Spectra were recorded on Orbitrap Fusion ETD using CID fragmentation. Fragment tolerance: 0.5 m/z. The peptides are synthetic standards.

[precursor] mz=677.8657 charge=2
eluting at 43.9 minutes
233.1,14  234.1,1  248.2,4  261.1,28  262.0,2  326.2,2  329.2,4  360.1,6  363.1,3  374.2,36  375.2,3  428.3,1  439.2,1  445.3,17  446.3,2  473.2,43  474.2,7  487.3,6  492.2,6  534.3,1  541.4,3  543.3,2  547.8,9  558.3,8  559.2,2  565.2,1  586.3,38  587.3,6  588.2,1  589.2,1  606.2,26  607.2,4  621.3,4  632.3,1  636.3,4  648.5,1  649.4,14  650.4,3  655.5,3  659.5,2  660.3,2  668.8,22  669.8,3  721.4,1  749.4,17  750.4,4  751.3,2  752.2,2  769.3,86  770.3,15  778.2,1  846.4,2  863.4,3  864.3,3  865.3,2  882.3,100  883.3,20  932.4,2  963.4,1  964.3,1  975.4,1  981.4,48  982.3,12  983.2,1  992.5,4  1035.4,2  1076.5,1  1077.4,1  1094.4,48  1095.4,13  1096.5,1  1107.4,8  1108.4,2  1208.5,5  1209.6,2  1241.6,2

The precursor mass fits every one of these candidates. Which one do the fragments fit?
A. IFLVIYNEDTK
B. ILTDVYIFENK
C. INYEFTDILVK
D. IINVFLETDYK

A, which is IFLVIYNEDTK. Totals of matched b and y ions: 20 for A, 7 for B, 6 for C and 6 for D.

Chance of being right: 0.99
Assignments: 248.2: y2, 363.1: y3, 492.2: y4, 606.2: y5, 769.3: y6, 882.3: y7, 981.4: y8, 1094.4: y9, 547.8: y9++, 621.3: y10++, 261.1: b2, 374.2: b3, 473.2: b4, 586.3: b5, 749.4: b6, 863.4: b7, 992.5: b8, 1107.4: b9, 1208.5: b10, 233.1: a2, 445.3: a4, 558.3: a5, 668.8: precursor-H2O++, 375.2: b3 isotope, 587.3: b5 isotope, 607.2: y5 isotope, 750.4: b6 isotope, 770.3: y6 isotope, 883.3: y7 isotope, 982.3: y8 isotope, 1095.4: y9 isotope, 1108.4: b9 isotope, 1209.6: b10 isotope